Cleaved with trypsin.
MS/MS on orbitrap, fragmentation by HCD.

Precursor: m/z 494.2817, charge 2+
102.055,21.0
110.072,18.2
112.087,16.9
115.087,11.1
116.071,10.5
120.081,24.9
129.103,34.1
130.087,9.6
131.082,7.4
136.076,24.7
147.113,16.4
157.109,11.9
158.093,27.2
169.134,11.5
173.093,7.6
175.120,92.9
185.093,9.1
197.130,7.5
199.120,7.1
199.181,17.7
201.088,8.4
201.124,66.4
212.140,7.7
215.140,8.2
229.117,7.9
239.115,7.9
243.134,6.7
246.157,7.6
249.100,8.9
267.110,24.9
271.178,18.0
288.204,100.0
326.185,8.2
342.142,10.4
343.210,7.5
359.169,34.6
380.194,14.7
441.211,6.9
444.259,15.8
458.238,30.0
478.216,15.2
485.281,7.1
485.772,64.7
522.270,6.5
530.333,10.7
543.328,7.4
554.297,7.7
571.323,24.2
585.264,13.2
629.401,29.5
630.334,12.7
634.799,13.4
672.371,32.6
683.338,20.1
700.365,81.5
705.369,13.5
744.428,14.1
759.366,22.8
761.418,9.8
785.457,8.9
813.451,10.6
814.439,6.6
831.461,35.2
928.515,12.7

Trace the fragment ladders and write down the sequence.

Converting the precursor at m/z 494.2817 (2+) to neutral mass gives 986.549 Da.

y series read C-terminus first; origin at water plus a proton (19.018):
y1 175.120: +156.102 = R
y2 288.204: +113.084 = L/I
y4 530.333: +242.129 = a gap (could be E + L/I, or K + N, in either order)
y5 629.401: +99.068 = V
y6 744.428: +115.027 = D
y7 831.461: +87.033 = S
How far from the last y ion to MH+? 156.10 = R

Series: b; read from: N-terminus; start: a proton (1.007):
b? 359.169: +358.162 = a gap, left open
b? 458.238: +99.069 = V
b? 571.323: +113.085 = L/I
b? 700.365: +129.042 = E
b? 813.451: +113.086 = L/I
From: last b ion; to: whole peptide (MH+ - H2O); difference: 156.09 = R

The matched peptide reads RSDVIEIR and has a calculated mass of 986.551 Da. These steps cannot tell L from I.

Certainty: near certain
Peak assignments: 102.055 imm(E), 112.087 imm(R-NH3), 157.109 y1-H2O, 158.093 y1-NH3, 175.120 y1, 215.140 int(IE-CO), 243.134 int(IE), 271.178 y2-NH3, 288.204 y2, 342.142 b3-NH3, 359.169 b3, 441.211 b4-NH3, 458.238 b4, 485.281 precursor-H2O^2, 485.772 precursor-NH3^2, 530.333 y4, 543.328 a5, 554.297 b5-NH3, 571.323 b5, 629.401 y5, 672.371 a6, 683.338 b6-NH3, 700.365 b6, 744.428 y6, 785.457 a7, 813.451 b7, 814.439 y7-NH3, 831.461 y7